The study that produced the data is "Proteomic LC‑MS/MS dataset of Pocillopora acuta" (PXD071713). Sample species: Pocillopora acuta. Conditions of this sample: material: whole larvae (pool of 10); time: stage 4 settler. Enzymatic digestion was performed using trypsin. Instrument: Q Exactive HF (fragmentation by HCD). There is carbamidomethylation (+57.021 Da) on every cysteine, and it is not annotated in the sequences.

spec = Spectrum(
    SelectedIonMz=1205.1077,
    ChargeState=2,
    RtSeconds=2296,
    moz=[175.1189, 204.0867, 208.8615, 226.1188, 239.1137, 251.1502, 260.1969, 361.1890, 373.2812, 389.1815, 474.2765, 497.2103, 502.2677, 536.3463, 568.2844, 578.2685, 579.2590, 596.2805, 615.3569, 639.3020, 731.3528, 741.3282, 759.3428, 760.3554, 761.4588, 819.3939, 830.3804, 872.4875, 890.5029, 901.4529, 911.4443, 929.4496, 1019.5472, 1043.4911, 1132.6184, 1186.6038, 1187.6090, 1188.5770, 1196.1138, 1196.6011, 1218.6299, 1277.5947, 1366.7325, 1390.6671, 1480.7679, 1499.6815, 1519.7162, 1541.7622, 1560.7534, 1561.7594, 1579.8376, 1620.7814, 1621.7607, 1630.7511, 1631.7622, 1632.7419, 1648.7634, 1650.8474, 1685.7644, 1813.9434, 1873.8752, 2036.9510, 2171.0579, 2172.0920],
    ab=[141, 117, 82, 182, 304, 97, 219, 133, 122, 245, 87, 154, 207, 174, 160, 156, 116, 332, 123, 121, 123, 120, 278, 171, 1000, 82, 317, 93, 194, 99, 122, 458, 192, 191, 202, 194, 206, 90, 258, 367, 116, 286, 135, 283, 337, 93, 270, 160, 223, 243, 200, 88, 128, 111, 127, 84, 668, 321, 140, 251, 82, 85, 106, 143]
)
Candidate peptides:
1. HTGSNVYAVNYALEEPGAYILK (confident)
Modified residues: none | Explained intensity: 75% | Bonds covered: 14 of 21 | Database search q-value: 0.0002 | Neutral mass: 2408.201 Da
Assignments: internal PGA = 226.12 | b(2) = 239.11 | y(2) = 260.20 | y(3) = 373.28 | internal PGAY = 389.18 | b(5) = 497.21 | internal PGAYI = 502.27 | y(4) = 536.35 | a(6) = 568.28 | b(6)-18 = 578.27 | b(6)-17 = 579.26 | b(6) = 596.28 | b(12)^2 = 639.30 | a(7) = 731.35 | b(7)-18 = 741.33 | b(7) = 759.34 | b(14)^2 = 760.36 | y(7) = 761.46 | b(8) = 830.38 | y(8)-18 = 872.49 | y(8) = 890.50 | a(9) = 901.45 | b(9)-18 = 911.44 | b(9) = 929.45 | y(9) = 1019.55 | b(10) = 1043.49 | y(10) = 1132.62 | precursor-18^2 = 1196.11 | precursor-17^2 = 1196.60 | b(12) = 1277.59 | y(12) = 1366.73 | b(13) = 1390.67 | y(13) = 1480.77 | b(14) = 1519.72 | y(14) = 1579.84 | b(15)-18 = 1630.75 | b(15)-18+i = 1631.76 | b(15) = 1648.76 | y(16) = 1813.94 | b(18) = 1873.88 | b(19) = 2036.95